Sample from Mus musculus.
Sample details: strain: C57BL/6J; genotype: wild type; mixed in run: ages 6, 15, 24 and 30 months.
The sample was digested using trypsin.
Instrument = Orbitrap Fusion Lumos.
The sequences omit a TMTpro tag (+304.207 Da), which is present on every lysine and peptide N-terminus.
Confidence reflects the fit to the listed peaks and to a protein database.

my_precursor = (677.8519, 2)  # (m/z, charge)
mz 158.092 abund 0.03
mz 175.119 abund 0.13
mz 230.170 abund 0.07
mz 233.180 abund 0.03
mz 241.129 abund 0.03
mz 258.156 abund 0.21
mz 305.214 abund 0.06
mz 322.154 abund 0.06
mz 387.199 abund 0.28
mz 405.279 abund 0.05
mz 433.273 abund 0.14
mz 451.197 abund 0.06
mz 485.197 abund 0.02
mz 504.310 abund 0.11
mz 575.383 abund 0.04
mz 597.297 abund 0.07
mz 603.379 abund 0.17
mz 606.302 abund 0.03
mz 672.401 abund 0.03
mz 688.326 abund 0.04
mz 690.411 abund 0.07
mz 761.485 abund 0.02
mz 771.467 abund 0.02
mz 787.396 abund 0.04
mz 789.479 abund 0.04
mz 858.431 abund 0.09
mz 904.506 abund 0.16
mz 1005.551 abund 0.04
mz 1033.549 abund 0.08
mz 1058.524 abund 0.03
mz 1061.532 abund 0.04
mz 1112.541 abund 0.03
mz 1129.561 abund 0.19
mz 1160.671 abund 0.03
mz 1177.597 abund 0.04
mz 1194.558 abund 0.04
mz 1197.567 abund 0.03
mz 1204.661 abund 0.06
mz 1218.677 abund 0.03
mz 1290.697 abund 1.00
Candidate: QAVSVDEM(+15.99)R [99%]
PTMs: oxidation on M8
Calculated monoisotopic mass: 1353.6883 Da
Precursor error: +0.7 ppm
Intensity explained: 53%
Cleavages seen: 8 of 8
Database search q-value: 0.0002
Source protein: Kinesin-like protein KIF3A (Kif3a, P28741)
Residues: 35-43
Protein's organism: Mus musculus
Observed mass: 1353.689 Da
Stretches of unproven order: none
Peak labels: y1 = 175.119 | y2 = 322.154 | y3 = 451.197 | b1 = 433.273 | b2 = 504.310 | b3 = 603.379 | b4 = 690.411 | b5 = 789.479 | b6 = 904.506 | b7 = 1033.549 | y1-NH3 = 158.092 | y2-CH4SO = 258.156 | y3-CH4SO = 387.199 | y6-CH4SO = 688.326 | y7-CH4SO = 787.396 | y8-CH4SO = 858.431 | b4-H2O = 672.401 | b5-H2O = 771.467 | a1 = 405.279 | a3 = 575.383 | a5 = 761.485 | a7 = 1005.551 | tag ion = 305.214